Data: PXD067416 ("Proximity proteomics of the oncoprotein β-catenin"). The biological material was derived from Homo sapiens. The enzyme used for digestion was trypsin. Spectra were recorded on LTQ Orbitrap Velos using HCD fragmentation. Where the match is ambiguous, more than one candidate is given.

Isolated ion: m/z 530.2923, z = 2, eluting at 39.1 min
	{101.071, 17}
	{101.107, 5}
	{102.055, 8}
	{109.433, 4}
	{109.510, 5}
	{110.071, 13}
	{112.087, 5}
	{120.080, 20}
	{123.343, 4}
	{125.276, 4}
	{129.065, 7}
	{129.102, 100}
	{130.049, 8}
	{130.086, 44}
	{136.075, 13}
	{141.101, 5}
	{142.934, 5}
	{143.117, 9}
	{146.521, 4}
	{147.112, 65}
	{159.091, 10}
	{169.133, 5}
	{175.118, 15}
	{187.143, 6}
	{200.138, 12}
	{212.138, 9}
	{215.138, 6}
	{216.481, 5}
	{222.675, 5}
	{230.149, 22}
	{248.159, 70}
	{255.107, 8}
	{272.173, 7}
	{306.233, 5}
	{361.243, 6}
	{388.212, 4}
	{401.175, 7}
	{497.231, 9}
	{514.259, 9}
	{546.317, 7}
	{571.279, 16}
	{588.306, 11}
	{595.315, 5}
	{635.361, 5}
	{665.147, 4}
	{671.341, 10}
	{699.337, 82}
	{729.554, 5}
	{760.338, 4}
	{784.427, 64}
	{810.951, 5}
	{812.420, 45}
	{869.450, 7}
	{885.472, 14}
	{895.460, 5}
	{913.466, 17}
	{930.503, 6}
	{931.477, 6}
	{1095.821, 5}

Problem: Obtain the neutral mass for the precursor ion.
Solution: By the relation M = (m/z − 1.00728) × 2, M is 1058.570 Da.

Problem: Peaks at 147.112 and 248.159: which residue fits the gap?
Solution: The observed gap, 101.047, agrees with the residue mass of threonine (T), 101.048.

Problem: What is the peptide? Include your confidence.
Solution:
1. (ac)-SDRLGQITK, almost certain

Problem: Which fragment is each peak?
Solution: 147.112 = y1+ +K, 248.159 = y2+ +T, 361.243 = y3+ +I, 546.317 = y5+ +GQ, 130.049 = b1+ +(ac)-S, 401.175 = b3+ +DR, 514.259 = b4+ +L, 571.279 = b5+ +G, 699.337 = b6+ +Q, 812.420 = b7+ +I, 913.466 = b8+ +T, 129.102 = y1-H2O+, 130.086 = y1-NH3+, 230.149 = y2-H2O+, 497.231 = b4-NH3+, 895.460 = b8-H2O+, 102.055 = a1+, 671.341 = a6+, 784.427 = a7+, 885.472 = a8+, 187.143 = int IT-CO, 215.138 = int IT, 101.071 = imm(Q), 101.107 = imm(K), 112.087 = imm(R-NH3)

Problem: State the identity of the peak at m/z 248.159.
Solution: It is y2+ at m/z 248.159: the last 2 residues (TK), charge 1+.

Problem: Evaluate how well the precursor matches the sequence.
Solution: Taking 530.2933 as the calculated m/z, the error equals -1.9 ppm.

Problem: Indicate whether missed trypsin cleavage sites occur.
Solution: Missed cleavage count: 1; located after R3.

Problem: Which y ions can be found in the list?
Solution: y1, y2, y3 and y5.